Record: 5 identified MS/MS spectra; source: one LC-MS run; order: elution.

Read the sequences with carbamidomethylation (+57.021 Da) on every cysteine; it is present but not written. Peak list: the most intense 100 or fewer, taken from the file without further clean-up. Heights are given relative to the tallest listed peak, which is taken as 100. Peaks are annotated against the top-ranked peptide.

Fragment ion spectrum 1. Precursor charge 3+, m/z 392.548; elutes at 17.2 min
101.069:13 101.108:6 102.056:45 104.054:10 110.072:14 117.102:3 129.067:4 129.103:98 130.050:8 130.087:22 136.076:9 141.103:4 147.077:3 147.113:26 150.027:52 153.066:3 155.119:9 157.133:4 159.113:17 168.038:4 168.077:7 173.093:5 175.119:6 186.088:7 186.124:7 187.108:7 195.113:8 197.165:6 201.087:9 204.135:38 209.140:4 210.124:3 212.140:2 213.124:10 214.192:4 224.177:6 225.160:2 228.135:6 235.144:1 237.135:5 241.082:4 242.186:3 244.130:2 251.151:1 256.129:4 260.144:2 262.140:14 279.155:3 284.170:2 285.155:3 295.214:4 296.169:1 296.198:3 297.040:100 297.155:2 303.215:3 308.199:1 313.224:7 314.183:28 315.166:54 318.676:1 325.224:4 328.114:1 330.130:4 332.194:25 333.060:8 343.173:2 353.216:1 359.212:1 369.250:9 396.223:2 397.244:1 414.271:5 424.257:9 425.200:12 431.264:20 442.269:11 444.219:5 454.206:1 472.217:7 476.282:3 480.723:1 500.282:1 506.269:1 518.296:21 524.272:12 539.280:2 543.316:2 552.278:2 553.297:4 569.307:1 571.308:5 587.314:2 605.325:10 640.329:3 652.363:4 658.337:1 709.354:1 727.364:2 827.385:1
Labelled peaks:
y1: 147.113
y2: 204.135
y3: 332.194
y4: 431.264
y5: 518.296
y6: 605.325
y10++: 524.272
b2: 242.186
b3: 313.224
b4: 442.269
b5: 571.308
b6: 658.337
y1-H2O: 129.103
y1-NH3: 130.087
y2-H2O: 186.124
y2-NH3: 187.108
y3-H2O: 314.183
y3-NH3: 315.166
y5-H2O: 500.282
y6-H2O: 587.314
b2-H2O: 224.177
b2-NH3: 225.160
b3-H2O: 295.214
b3-NH3: 296.198
b4-H2O: 424.257
b4-NH3++: 213.124
b5-H2O: 553.297
b6-H2O: 640.329
b7-H2O: 727.364
b10-H2O++: 506.269
a1: 101.108
a2: 214.192
a4: 414.271
a5: 543.316
internal-VQG: 285.155
internal-AEE: 330.130
Imm-E: 102.056
Sequence: KLAEESSVQGK (0.99)
Bonds covered: 10 of 10

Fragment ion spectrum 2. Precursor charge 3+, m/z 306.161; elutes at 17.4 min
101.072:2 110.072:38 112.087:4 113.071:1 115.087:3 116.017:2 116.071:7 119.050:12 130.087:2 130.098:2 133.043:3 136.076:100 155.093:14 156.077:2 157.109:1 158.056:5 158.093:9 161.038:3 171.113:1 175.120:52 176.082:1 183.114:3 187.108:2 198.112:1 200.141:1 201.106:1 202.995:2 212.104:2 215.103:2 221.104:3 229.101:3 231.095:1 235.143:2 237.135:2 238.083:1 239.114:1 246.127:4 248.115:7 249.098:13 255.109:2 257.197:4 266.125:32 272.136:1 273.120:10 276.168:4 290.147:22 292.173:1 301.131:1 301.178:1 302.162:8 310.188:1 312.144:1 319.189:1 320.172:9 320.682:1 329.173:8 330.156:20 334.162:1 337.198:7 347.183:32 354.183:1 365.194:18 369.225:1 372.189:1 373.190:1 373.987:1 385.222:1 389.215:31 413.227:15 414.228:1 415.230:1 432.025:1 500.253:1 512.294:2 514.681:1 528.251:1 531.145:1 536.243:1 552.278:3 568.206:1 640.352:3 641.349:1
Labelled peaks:
y1: 175.120
y2: 290.147
y3: 389.215
y4: 552.278
b2: 266.125
b3: 365.194
y1-H2O: 157.109
y1-NH3: 158.093
y2-H2O: 272.136
y2-NH3: 273.120
y3-NH3: 372.189
b2-H2O: 248.115
b2-NH3: 249.098
b3-H2O: 347.183
a3: 337.198
internal-VD-CO: 187.108
internal-VD: 215.103
Imm-Q: 101.072
Imm-H: 110.072
Imm-R-NH3: 112.087
Imm-Y: 136.076
y3-NH3 isotope: 373.190
Sequence: HQVYVDR (0.99)
Bonds covered: 5 of 6

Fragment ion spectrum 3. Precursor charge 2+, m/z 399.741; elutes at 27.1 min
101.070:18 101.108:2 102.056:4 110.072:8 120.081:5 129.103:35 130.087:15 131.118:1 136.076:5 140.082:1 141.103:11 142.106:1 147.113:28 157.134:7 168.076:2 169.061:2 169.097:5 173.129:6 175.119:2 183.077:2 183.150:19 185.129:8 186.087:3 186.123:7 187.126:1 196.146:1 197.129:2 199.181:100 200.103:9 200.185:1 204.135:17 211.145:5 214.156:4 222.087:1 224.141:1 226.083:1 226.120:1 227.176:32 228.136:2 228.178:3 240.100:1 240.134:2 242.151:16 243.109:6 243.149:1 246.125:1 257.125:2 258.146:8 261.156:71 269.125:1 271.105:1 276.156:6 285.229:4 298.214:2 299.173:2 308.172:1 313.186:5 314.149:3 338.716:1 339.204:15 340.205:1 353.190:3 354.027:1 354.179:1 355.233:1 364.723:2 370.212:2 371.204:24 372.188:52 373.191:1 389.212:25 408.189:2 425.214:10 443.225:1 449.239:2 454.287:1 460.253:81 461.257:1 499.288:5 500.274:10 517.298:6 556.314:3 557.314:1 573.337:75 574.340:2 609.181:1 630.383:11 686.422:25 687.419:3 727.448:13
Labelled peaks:
y1: 147.113
y2: 276.156
y4: 517.298
y5: 630.383
b2: 169.097
y1-H2O: 129.103
y1-NH3: 130.087
y2-H2O: 258.146
y4-H2O: 499.288
y4-NH3: 500.274
a2: 141.103
Imm-Q: 101.070
Imm-K: 101.108
Imm-E: 102.056
a2 isotope: 142.106
Sequence: APIQIEK (0.90)
Bonds covered: 4 of 6

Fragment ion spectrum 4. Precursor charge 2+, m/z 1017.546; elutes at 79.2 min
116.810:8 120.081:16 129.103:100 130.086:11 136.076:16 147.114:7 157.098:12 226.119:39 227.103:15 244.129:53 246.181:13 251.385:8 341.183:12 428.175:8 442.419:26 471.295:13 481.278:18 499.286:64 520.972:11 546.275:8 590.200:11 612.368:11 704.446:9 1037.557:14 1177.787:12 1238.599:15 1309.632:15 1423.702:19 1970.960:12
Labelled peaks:
y1: 147.114
y2: 246.181
y12: 1238.599
y13: 1309.632
b2: 157.098
b5: 499.286
b6: 612.368
y1-NH3: 130.086
b5-H2O: 481.278
a2: 129.103
a3: 244.129
a5: 471.295
Imm-F: 120.081
Sequence: GVDKVIIAGGTVDTFDEAVK (0.90)
Bonds covered: 7 of 19

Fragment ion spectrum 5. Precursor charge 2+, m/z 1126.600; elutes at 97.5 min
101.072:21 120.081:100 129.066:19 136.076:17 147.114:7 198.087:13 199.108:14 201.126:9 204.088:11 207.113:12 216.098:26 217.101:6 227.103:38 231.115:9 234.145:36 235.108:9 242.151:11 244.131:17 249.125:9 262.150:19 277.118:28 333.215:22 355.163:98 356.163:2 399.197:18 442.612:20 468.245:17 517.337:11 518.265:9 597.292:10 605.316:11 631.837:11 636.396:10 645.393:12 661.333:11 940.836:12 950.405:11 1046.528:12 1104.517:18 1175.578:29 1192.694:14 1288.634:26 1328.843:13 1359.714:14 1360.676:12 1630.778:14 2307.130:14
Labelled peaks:
y1: 147.114
y2: 234.145
y3: 333.215
y5: 517.337
y6: 645.393
y11: 1192.694
b2: 129.066
b3: 216.098
b3-H2O: 198.087
a2: 101.072
internal-PEQ: 355.163
internal-PEQL: 468.245
internal-PEQLE: 597.292
Imm-F: 120.081
Imm-Y: 136.076
b3 isotope: 217.101
internal-PEQ isotope: 356.163
Sequence: GASFPEQLETAYLSLQAIVSK (0.90)
Bonds covered: 8 of 20

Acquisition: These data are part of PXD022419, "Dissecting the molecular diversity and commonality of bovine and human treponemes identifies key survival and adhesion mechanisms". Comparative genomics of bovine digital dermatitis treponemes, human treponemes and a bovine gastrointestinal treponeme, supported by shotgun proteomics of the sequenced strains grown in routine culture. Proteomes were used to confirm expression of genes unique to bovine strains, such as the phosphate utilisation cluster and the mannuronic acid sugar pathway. Conditions of this sample: organism: Treponema sp. T19; material: cell pellet. The digestion used trypsin. MS/MS acquired on Q Exactive.